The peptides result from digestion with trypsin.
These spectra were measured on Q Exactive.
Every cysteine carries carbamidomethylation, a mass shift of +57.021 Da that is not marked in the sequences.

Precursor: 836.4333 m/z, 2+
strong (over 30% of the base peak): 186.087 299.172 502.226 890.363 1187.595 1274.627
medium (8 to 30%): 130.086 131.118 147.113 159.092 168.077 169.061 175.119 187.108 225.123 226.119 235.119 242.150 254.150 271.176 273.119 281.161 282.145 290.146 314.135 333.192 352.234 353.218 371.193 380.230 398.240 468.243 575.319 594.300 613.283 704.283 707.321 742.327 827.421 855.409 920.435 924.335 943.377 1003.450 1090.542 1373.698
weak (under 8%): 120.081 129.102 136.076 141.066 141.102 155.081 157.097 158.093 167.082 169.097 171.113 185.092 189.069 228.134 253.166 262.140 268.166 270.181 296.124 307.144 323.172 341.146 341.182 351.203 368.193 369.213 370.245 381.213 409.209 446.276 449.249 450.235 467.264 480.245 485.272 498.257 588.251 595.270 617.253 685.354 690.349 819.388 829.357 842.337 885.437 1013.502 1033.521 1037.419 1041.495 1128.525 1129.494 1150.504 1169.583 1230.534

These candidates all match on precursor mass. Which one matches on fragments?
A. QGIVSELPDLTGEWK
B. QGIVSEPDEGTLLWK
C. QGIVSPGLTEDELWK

QGIVSPGLTEDELWK, listed as C. How many b and y ions does each candidate match? 10 for A, 11 for B and 17 for C.

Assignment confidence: 0.99
Marked peaks:
b3: 299.172
y10: 1187.595
b2: 186.087
y11: 1274.627
b3-NH3: 282.145
immonium W: 159.092
b2-H2O: 168.077
y2: 333.192
y12: 1373.698
b3-H2O: 281.161
y7: 920.435
y1: 147.113
y4: 575.319
p-H2O^2+: 827.421
y1-NH3: 130.086
y9: 1090.542
internal PGLTED: 613.283
b4-H2O: 380.230
a3: 271.176
b5-NH3: 468.243
y10^2+: 594.300
internal VS: 187.108
b4: 398.240
b2-NH3: 169.061
y5: 690.349
a2: 158.093
b5-H2O: 467.264
y1-H2O: 129.102
y3: 446.276
y6: 819.388
internal VSPG: 341.182
internal PG: 155.081
internal VS-H2O: 169.097
internal PGLT: 369.213
internal SP: 185.092
internal SP-CO: 157.097
b4-NH3: 381.213
b5: 485.272
internal PGLTE: 498.257
internal GI: 171.113
internal PGL: 268.166
y10-H2O: 1169.583
a4: 370.245
internal SP-H2O: 167.082
y8: 1033.521
internal GIV: 270.181
Likely co-fragmented peptide: LQEVPHEGPMCDLLWSDPDDR (3+), giving y1 175.119, b2 242.150, y2 290.146, b3 371.193, y4 502.226, y5 617.253, y6 704.283, y7 890.363, y8 1003.450